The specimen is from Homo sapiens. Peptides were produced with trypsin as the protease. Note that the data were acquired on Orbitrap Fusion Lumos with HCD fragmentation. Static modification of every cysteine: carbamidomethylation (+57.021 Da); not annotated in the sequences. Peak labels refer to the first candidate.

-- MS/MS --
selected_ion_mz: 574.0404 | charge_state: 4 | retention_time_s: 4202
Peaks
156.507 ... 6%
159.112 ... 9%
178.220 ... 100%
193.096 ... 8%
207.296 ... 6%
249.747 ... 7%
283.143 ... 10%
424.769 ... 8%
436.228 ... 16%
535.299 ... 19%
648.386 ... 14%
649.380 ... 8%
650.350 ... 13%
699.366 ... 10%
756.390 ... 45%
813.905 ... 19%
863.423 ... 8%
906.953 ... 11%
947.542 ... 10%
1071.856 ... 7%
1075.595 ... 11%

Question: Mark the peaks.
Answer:
m/z 436.228: y3
m/z 535.299: y4
m/z 648.386: y5
m/z 947.542: y7
m/z 1075.595: y8
m/z 650.350: y10^2
m/z 756.390: y12^2
m/z 813.905: y13^2
m/z 906.953: y15^2

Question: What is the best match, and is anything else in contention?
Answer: LGYFSVDPDSHQGK[GG]LVFNR
Confidence: 99%

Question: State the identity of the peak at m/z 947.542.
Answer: mz=947.542; ion=y7; description=the last 7 residues (GKLVFNR), charge 1+

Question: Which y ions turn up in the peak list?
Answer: y3, y4, y5, y7, y8, y10, y12, y13 and y15.

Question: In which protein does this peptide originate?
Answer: Glutamine--tRNA ligase (QARS1, P47897), residues 746 to 764.

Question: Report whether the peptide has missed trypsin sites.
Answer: There are none.